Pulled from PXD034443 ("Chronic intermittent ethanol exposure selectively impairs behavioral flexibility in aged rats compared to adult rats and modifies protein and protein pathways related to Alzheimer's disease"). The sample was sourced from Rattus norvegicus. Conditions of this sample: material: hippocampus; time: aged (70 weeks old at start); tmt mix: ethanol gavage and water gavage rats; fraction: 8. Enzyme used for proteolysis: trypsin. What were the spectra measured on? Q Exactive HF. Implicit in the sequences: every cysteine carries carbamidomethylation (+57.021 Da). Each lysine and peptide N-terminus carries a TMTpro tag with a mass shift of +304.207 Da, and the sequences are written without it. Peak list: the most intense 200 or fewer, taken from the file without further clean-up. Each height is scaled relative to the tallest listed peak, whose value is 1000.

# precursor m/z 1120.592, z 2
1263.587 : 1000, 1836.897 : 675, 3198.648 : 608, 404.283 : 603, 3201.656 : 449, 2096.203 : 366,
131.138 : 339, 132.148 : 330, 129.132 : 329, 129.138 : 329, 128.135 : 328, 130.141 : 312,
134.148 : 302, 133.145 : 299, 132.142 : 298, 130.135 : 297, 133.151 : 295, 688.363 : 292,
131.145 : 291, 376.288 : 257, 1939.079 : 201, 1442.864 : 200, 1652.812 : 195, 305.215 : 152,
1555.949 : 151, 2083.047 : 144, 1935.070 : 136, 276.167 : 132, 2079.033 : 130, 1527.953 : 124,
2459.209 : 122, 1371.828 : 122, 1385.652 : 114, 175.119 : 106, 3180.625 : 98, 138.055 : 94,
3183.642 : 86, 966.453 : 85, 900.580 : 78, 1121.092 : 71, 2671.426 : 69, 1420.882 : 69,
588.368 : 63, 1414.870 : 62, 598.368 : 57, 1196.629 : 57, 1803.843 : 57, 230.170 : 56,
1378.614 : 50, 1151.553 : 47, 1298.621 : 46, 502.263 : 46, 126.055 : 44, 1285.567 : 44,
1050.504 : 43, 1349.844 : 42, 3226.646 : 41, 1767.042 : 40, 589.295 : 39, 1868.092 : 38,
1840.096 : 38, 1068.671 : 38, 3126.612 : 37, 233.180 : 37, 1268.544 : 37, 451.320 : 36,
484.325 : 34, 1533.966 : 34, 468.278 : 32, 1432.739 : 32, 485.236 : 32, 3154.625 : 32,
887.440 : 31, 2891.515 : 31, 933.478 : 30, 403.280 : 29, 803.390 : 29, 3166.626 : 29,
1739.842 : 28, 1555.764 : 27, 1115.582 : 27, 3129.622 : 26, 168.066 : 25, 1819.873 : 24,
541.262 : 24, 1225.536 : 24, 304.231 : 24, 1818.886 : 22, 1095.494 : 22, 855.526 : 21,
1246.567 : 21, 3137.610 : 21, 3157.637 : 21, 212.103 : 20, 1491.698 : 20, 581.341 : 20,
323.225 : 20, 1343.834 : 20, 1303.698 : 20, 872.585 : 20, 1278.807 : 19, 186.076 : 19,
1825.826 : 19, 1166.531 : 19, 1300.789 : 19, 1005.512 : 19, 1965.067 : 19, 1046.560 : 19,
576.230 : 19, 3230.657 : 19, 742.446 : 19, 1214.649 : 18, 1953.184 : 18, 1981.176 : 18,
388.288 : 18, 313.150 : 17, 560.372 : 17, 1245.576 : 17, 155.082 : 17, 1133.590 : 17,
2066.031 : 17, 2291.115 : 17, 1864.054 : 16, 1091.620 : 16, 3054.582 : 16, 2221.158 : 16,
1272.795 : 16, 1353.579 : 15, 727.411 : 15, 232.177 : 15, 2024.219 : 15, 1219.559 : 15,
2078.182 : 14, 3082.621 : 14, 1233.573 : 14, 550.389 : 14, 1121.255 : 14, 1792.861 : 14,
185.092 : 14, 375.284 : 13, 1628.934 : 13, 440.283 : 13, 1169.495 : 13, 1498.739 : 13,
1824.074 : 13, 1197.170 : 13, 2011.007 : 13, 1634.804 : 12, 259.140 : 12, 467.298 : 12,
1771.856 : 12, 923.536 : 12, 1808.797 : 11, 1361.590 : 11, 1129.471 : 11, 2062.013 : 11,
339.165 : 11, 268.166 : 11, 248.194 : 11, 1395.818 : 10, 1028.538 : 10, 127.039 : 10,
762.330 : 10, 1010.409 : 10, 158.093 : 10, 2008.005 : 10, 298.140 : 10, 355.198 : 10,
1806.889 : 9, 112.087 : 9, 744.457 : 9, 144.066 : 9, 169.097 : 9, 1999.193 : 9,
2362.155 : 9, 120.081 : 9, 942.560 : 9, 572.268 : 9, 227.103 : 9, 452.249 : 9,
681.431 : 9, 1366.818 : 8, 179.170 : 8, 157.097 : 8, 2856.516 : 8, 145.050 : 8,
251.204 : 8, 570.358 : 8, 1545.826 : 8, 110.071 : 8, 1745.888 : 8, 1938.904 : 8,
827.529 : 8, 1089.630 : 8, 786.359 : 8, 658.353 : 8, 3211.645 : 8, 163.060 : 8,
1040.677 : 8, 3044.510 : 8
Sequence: VPSPGISFTYCENPVLR
Posterior probability: 99%
PTMs: only the fixed ones
Calculated monoisotopic mass: 2239.1632 Da
Share of listed intensity explained: 47%
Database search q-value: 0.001
Protein: Plexin-B2 (Plxnb2, A6K7K6)
Position in protein: 973-989
Species: Rattus norvegicus
Neutral mass: 2239.169 Da
Ion assignments: 112.087 [R-NH3 immonium]; 120.081 [F immonium]; 128.135 [reporter ion]; 129.132 [reporter ion]; 129.138 [reporter ion]; 130.135 [reporter ion]; 130.141 [reporter ion]; 131.138 [reporter ion]; 131.145 [reporter ion]; 132.142 [reporter ion]; 132.148 [reporter ion]; 133.145 [reporter ion]; 133.151 [reporter ion]; 134.148 [reporter ion]; 158.093 [y1-NH3]; 175.119 [y1]; 268.166 [internal PGI]; 305.215 [whole tag]; 339.165 [internal PSPG]; 355.198 [internal SPGI]; 376.288 [a1]; 404.283 [b1]; 452.249 [internal PSPGI]; 467.298 [y4-NH3]; 484.325 [y4]; 502.263 [internal PGISF]; 560.372 [a3]; 570.358 [b3-H2O]; 581.341 [y5-NH3]; 588.368 [b3]; 598.368 [y5]; 727.411 [y6]; 742.446 [b5]; 827.529 [a6]; 855.526 [b6]; 887.440 [y7]; 942.560 [b7]; 1050.504 [y8]; 1089.630 [b8]; 1151.553 [y9]; 1298.621 [y10]; 1385.652 [y11]; 1498.739 [y12]; 1555.764 [y13]; 1634.804 [y14-H2O]; 1652.812 [y14]; 1739.842 [y15]; 1818.886 [y16-H2O]; 1836.897 [y16]